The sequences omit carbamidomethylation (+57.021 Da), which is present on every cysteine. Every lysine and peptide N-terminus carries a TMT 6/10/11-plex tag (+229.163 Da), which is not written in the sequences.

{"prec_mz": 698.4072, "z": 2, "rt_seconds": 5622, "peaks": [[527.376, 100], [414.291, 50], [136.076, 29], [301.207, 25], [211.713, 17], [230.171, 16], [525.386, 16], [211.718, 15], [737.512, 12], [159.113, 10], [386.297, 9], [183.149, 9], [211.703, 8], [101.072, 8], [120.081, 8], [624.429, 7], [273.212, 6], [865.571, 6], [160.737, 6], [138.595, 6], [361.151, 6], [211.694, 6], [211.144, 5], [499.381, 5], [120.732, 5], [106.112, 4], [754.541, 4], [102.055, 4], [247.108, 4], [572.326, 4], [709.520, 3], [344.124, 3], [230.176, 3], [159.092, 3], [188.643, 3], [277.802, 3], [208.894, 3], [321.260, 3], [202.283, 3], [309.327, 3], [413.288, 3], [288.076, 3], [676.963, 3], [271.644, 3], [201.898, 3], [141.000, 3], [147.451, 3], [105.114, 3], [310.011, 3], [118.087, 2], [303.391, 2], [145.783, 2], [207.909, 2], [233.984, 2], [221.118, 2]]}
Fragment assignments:
| m/z | ion |
|---|---|
| 301.21 | b1 |
| 414.29 | b2 |
| 527.38 | b3 |
| 624.43 | b4 |
| 737.51 | b5 |
| 865.57 | b6 |
| 273.21 | a1 |
| 386.30 | a2 |
| 499.38 | a3 |
| 709.52 | a5 |
| 183.15 | internal LP-CO |
| 211.14 | internal LP |
| 101.07 | imm Q |
| 136.08 | imm Y |
| 230.17 | tag ion |
Best candidate: ALLPLQYSVY
Match confidence: 95%
Elemental formula: C65[13C]4H107N12[15N]O17 | Calculated mass: 1394.8012 Da | Error: -1.0 ppm | Share of listed intensity explained: 61% | Cleavages seen: 6 of 9 | Precursor neutral mass: 1394.800 Da | Specificity: one end was not made by the enzyme

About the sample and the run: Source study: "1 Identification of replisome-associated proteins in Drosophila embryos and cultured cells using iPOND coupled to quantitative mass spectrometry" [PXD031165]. The sample analysed here came from Drosophila melanogaster. The sample: material: whole embryos; time: 3-5 h after egg laying (post-MZT); extract: iPOND streptavidin pull-down of EdU-labelled nascent chromatin; multiplexed conditions: EdU pulse and thymidine chase replicates. Digestion of the proteins employed trypsin. MS2 fragmentation method: HCD.